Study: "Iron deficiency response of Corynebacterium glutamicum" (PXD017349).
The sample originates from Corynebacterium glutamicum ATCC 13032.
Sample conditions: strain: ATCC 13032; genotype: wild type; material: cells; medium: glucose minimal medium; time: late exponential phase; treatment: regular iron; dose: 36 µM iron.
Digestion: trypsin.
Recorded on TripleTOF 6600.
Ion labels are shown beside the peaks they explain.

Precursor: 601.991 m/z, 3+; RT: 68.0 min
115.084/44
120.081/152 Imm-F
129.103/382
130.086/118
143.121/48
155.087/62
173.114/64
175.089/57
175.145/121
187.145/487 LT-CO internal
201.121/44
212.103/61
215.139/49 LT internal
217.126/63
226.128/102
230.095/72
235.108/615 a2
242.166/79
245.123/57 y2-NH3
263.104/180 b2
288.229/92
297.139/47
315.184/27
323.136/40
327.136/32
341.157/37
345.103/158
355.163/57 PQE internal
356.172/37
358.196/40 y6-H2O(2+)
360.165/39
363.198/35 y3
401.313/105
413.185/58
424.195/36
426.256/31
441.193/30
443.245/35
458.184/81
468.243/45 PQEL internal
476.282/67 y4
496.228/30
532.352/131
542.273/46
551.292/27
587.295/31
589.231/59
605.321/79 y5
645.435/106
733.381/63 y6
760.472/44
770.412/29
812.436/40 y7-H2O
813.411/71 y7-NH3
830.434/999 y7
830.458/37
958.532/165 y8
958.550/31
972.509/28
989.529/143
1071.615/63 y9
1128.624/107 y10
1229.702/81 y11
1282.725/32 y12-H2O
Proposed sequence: DFLQATGLKPQELTSR
Posterior probability: 99%
Modified residues: none; Molecular formula: C79H130N22O26; Monoisotopic mass: 1802.9527 Da; Backbone bonds with an ion: 10 of 15; Protein match: GMP synthase-Glutamine amidotransferase domain (Cgl1542, Q8NQ96); Position in protein: 22-37; Organism: Corynebacterium glutamicum